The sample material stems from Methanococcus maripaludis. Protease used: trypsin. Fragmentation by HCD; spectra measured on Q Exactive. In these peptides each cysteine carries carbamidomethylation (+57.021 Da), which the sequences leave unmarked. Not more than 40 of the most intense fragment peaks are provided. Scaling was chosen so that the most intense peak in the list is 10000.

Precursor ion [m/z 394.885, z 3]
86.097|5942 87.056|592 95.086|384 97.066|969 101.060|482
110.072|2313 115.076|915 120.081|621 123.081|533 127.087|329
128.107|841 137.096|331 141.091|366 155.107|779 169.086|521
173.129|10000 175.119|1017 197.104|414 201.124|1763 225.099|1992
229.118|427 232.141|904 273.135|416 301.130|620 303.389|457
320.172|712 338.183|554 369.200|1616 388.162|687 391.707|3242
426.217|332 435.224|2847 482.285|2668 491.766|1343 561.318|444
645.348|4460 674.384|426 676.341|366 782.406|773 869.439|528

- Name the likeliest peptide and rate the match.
  #1 SIISHYLHGR (confidence 0.99)

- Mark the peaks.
  86.097 = Imm-L/I, 110.072 = Imm-H, 173.129 = a2, 175.119 = y1, 197.104 = int(SH-CO), 201.124 = b2, 225.099 = int(SH), 232.141 = y2, 273.135 = int(HY-CO), 301.130 = int(HY), 320.172 = int(ISH-H2O), 338.183 = int(ISH), 369.200 = y3, 388.162 = int(SHY), 391.707 = y6++, 426.217 = y7-H2O++, 435.224 = y7++, 482.285 = y4, 491.766 = y8++, 645.348 = y5, 782.406 = y6, 869.439 = y7

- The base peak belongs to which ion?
  mz=173.129; ion=a2; description=the first 2 residues (SI), charge 1+, minus CO

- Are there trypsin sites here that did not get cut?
  It has none.

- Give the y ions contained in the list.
  y1, y2, y3, y4, y5, y6, y7 and y8.

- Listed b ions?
  b2.